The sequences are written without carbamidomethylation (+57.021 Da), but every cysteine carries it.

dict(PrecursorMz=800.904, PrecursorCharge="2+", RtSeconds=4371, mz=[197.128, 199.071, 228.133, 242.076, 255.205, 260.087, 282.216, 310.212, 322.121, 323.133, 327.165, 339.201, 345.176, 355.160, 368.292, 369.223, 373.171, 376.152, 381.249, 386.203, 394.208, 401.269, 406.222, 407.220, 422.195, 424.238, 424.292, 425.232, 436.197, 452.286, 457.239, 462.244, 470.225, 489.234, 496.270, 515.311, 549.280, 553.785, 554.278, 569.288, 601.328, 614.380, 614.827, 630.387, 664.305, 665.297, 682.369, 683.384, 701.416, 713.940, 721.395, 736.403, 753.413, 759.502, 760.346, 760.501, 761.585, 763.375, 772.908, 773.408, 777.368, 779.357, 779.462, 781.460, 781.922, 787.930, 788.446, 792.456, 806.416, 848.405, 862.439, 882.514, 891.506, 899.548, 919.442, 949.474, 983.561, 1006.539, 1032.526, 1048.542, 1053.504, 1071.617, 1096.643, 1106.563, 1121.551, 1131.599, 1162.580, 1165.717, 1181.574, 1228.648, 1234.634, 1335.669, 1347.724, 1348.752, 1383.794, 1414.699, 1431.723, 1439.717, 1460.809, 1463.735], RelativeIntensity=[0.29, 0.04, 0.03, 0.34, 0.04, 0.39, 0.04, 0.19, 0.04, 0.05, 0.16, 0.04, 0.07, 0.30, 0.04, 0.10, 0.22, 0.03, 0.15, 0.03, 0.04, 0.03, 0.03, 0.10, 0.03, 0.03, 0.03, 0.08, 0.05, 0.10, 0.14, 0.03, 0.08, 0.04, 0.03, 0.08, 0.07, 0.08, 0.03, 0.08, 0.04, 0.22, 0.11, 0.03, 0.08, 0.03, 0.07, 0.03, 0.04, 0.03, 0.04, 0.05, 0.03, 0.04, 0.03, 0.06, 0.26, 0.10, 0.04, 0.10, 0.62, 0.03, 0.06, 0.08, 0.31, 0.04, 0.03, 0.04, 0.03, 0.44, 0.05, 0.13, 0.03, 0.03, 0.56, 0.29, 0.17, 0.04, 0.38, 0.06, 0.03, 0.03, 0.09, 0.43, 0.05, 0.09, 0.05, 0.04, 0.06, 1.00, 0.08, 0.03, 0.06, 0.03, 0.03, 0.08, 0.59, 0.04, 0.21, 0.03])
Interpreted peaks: int PV at 197.13, b2-18 at 242.08, b2 at 260.09, int LPV at 310.21, int AAPS at 327.17, a3 at 345.18, b3-18 at 355.16, b3 at 373.17, int PVIA at 381.25, int PVIAA at 452.29, y3 at 462.24, b4 at 470.23, b5 at 569.29, y11^2 at 614.83, b6 at 682.37, b7 at 753.41, y6-17 at 760.35, y6 at 777.37, y7 at 848.41, y8 at 919.44, y9 at 1032.53, y10 at 1131.60, y11 at 1228.65
Match: (+43.01)-ESLPVIAAPSMWTR
Estimated confidence: 90%
PTMs: carbamylation on the N-terminus; Monoisotopic mass: 1599.8079 Da; Intensity explained: 49%; Taxon: Homo sapiens; Order taken from the database: E1-S2, P9-M11, W12-R14

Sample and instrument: Sample source (organism): Homo sapiens. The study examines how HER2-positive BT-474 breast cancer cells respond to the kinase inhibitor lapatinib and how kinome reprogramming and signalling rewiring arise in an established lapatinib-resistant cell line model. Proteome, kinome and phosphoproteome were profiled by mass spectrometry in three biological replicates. Conditions of this sample: strain: BT-474; material: cultured breast cancer cells; extract: full proteome, hydrophilic strong anion exchange fractionation; fraction: 5. Enzyme used for proteolysis: trypsin. The fragments were produced by HCD.